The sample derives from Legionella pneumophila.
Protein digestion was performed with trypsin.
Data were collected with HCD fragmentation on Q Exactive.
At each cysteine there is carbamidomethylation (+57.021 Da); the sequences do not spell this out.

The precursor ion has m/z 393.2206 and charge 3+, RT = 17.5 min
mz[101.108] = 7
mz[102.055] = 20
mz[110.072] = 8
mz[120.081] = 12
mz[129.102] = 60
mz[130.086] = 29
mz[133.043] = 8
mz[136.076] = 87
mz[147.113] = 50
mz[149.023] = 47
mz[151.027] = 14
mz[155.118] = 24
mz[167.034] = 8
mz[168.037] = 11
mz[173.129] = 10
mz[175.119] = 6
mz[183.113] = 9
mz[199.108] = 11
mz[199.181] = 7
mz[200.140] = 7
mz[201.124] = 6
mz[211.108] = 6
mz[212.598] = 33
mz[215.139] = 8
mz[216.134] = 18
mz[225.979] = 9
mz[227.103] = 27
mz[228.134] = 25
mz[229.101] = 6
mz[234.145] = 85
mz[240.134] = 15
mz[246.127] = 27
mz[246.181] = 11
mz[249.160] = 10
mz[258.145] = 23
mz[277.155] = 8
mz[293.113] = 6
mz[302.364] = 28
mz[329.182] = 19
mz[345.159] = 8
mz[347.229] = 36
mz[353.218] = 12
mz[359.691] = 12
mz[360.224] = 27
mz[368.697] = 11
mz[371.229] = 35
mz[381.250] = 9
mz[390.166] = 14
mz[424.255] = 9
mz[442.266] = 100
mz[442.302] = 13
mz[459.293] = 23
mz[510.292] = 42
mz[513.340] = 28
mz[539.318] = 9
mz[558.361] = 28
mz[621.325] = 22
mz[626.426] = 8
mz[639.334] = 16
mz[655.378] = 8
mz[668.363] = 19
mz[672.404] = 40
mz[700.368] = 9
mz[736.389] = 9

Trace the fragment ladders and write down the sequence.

The precursor at m/z 393.2206 with charge 3+ has a neutral mass of 1176.640 Da.

y ladder (C-terminus first), start = water + proton (19.018):
y1 147.113: +128.095 = K
y2 234.145: +87.032 = S
y3 347.229: +113.084 = L/I
y4 510.292: +163.063 = Y
y5 639.334: +129.042 = E
y6 736.389: +97.055 = P
From the final y ion to the whole peptide (MH+): 441.26 = an unassigned stretch

b fragments, read from the N-terminus, starting with one proton (1.007):
b2 258.145: +257.138 = maybe E + K, or R + T; order not shown
b3 371.229: +113.084 = L/I
b4 442.266: +71.037 = A
b5 539.318: +97.052 = P
b6 668.363: +129.045 = E

Result: <gap 257.138>LAPEYLSK, incomplete where a mass is shown. L is written for L/I.

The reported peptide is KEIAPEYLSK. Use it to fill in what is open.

- KE: calculated 257.138, observed 257.138
Total: 1176.639 Da calculated, 1176.640 Da from the precursor.

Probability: 99%
Fragment assignments:
mz,ion
147.11,y1
234.15,y2
347.23,y3
510.29,y4
639.33,y5
736.39,y6
368.70,y6++
258.15,b2
371.23,b3
442.27,b4
539.32,b5
668.36,b6
129.10,y1-H2O
130.09,y1-NH3
216.13,y2-H2O
621.33,y5-H2O
359.69,y6-H2O++
240.13,b2-H2O
353.22,b3-H2O
424.26,b4-H2O
101.11,a1
173.13,internal LS-CO
183.11,internal LS-H2O
199.11,internal PE-CO
201.12,internal LS
227.10,internal PE
249.16,internal YL-CO
277.16,internal YL
293.11,internal EY
390.17,internal PEY
102.06,immonium E
136.08,immonium Y